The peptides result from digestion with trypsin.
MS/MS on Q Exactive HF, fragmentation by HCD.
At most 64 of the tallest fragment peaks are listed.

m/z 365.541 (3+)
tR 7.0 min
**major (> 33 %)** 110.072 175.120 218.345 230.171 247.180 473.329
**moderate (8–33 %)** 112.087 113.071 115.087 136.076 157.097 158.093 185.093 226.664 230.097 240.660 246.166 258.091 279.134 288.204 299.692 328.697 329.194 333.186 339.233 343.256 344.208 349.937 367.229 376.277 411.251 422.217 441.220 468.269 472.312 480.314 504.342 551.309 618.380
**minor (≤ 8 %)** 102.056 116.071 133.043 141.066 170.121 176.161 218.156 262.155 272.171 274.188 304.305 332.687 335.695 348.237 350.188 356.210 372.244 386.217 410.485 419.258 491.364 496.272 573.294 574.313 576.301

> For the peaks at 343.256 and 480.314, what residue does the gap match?
The gap comes to 137.058. The residue that fits is histidine (H), residue mass 137.059.

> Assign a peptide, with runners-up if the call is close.
(tmt)-LHM(ox)GHVR
Confidence: high, 99%

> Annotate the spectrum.
y1+ (175.120); y2+ (274.188); y3+ (411.251); y4+ (468.269); b1+ (343.256); b2+ (480.314); b2++ (240.660); y1-NH3+ (158.093); y5-CH4SO+ (551.309); parent-CH4SO+++ (344.208); imm(H) (110.072); imm(R-NH3) (112.087); whole tag (230.171)

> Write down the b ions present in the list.
b1 and b2.

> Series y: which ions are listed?
y1, y2, y3 and y4.